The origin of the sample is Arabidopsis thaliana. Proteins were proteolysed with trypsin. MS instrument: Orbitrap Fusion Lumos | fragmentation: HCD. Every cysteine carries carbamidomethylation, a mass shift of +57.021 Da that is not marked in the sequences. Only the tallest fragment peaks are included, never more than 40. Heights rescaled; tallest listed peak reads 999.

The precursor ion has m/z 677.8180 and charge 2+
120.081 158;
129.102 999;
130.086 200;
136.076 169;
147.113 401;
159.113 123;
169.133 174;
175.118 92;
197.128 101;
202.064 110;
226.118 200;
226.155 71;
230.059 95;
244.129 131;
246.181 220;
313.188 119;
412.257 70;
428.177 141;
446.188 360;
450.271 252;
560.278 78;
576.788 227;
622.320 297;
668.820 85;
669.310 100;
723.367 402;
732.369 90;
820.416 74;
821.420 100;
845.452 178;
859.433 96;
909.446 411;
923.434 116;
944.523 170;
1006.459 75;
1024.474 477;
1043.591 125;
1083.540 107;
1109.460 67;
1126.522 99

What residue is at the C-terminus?
The residue is lysine (K).

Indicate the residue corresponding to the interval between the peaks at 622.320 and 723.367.
The observed gap, 101.047, agrees with the residue mass of threonine (T), 101.048.

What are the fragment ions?
imm. F	120.081
y1-H2O	129.102
y1-NH3	130.086
y1	147.113
internal DK	244.129
y2	246.181
b4-H2O	428.177
b4	446.188
y4	450.271
y10++	576.788
y6	622.320
precursor-NH3++	669.310
y7	723.367
y8	909.446
y9-H2O	1006.459
y9	1024.474
b10	1109.460

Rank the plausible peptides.
* SDKDWTGDGFVK (very high, 99%)
Another precursor seems to contribute: ALQVVLAECKPK, 2+, precursor 678.39. Ions: b3 313.188, b4 412.257, y6 732.369, y7 845.452, y8 944.523, y9 1043.591